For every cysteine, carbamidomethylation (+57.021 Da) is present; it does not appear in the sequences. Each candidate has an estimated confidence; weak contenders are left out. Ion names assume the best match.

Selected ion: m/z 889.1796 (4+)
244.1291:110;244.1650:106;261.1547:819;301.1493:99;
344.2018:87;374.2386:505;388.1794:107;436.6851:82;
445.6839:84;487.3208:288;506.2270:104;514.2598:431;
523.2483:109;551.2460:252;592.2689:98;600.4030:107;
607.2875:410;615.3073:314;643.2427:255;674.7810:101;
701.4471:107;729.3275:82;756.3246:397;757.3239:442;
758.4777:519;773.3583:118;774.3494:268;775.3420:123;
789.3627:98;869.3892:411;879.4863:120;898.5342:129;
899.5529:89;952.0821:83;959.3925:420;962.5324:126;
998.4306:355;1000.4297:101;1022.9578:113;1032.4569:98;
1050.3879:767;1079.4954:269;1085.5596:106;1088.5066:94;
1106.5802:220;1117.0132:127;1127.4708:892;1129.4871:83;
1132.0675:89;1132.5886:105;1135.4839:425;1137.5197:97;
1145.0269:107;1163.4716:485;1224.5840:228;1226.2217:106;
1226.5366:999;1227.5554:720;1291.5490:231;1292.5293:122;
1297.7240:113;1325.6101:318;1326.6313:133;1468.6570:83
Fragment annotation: 261.1547 y2, 374.2386 y3, 487.3208 y4, 244.1650 y4^2, 600.4030 y5, 701.4471 y6, 758.4777 y7, 962.5324 y9, 1106.5802 y11, 514.2598 b4, 615.3073 b5, 775.3420 b6, 388.1794 b6^2, 445.6839 b7^2, 1050.3879 b8, 1163.4716 b9, 1291.5490 b10, 674.7810 b11^2, 1145.0269 b20^2, 244.1291 y2-NH3, 898.5342 y9-CH4SO, 757.3239 b6-H2O, 436.6851 b7-H2O^2, 1022.9578 b17-NH3^2, 1079.4954 b18-NH3^2, 1468.6570 b28-NH3^2, 1135.4839 a9
Proposed sequence: REVETCDCLQGFQLTHSLGGGTGSGM[+15.9949]GTLLINK isolated at M+1, moderate; or REVETCDCLQGFQ[+0.9840]LTHSLGGGTGSGM[+15.9949]GTLLINK, very weak
From protein: Tubulin beta chain (MEDL_33611, A0A8S3SIJ5) | Organism: Mytilus edulis | Precursor neutral mass: 3552.689 Da (M+1 peak)

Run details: The sample comes from Mytilus edulis. The sample: material: digestive gland mitochondria; extract: phosphoprotein enrichment; treatment: hypoxia-reoxygenation (10 min anoxia, 15 min reoxygenation). Protease: trypsin. These spectra were measured on Q Exactive.